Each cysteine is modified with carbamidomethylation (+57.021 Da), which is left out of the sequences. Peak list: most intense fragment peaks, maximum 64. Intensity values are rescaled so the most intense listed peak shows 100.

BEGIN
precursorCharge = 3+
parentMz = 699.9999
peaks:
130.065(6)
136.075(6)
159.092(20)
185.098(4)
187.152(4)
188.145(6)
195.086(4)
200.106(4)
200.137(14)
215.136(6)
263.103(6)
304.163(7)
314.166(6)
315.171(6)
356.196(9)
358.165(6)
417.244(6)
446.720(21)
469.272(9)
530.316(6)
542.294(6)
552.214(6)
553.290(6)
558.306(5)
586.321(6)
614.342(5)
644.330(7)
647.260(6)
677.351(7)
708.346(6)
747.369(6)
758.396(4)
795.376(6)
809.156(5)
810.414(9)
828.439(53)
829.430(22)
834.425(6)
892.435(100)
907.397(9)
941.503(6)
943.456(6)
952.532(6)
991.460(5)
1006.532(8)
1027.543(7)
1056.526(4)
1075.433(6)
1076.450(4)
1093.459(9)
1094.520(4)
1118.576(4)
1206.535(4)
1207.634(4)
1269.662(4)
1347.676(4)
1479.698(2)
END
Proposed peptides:
1. NIQLYDCWLPSWSLM(+15.99)R 0.99
Calculated mass: 2096.9812 Da; Precursor mass error: -1.6 ppm; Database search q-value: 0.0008; Precursor neutral mass: 2096.978 Da; Stretches of unproven order: N1-Q3, Y5-D6, W12-R16
Identified fragments: imm(Y) = 136.075; imm(W) = 159.092; a2 = 200.137; b3 = 356.196; y7^2 = 446.720; b4 = 469.272; internal LYDC = 552.214; y5 = 708.346; b6 = 747.369; y6 = 795.376; y7-CH4SO = 828.439; y7 = 892.435; b7 = 907.397; b8-NH3 = 1076.450; b8 = 1093.459

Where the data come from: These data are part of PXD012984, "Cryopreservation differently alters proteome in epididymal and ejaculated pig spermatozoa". Organism(s): Sus scrofa domesticus. Sample conditions: material: spermatozoa. The peptides result from digestion with trypsin. Spectra from TripleTOF 5600.